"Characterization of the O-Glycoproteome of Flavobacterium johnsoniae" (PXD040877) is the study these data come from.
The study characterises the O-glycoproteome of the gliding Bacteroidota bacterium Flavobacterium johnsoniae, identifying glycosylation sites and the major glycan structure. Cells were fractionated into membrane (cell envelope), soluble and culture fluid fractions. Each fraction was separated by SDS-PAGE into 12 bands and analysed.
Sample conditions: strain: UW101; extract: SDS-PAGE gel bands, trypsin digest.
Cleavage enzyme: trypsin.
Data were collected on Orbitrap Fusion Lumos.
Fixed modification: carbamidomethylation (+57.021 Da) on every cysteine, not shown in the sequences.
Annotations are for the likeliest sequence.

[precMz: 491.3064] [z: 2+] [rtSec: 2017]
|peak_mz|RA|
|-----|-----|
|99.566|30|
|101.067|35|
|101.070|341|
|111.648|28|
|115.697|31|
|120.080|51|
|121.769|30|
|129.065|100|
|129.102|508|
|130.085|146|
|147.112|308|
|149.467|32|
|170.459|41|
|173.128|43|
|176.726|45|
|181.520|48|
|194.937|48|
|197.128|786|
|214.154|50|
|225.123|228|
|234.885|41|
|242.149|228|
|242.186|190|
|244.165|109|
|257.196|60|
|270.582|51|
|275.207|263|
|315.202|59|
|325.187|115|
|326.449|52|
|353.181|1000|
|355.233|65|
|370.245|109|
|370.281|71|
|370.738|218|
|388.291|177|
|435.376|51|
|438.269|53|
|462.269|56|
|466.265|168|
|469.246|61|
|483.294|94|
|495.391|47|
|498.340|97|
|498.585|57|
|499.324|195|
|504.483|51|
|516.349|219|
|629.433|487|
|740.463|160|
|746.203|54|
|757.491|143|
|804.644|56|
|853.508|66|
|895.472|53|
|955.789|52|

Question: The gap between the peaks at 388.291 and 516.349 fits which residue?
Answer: The residue matching the gap of 128.058 is glutamine (Q), residue mass 128.059.

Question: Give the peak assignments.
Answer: 147.112 (y(1)) | 275.207 (y(2)) | 388.291 (y(3)) | 516.349 (y(4)) | 629.433 (y(5)) | 757.491 (y(6)) | 225.123 (b(2)) | 353.181 (b(3)) | 466.265 (b(4)) | 129.102 (y(1)-H2O) | 130.085 (y(1)-NH3) | 257.196 (y(2)-H2O) | 370.281 (y(3)-H2O) | 498.340 (y(4)-H2O) | 499.324 (y(4)-NH3) | 740.463 (y(6)-NH3) | 370.738 (y(6)-NH3 2+) | 197.128 (a(2)) | 325.187 (a(3)) | 438.269 (a(4)) | 214.154 (int IQ-CO) | 242.149 (int IQ) | 242.186 (int LK) | 355.233 (int IQL) | 370.245 (int QLK) | 483.294 (int IQLQ) | 101.070 (immonium Q)

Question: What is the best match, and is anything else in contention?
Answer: [-17.0265]-QIQLQLKK
Estimated confidence: very strong, 99%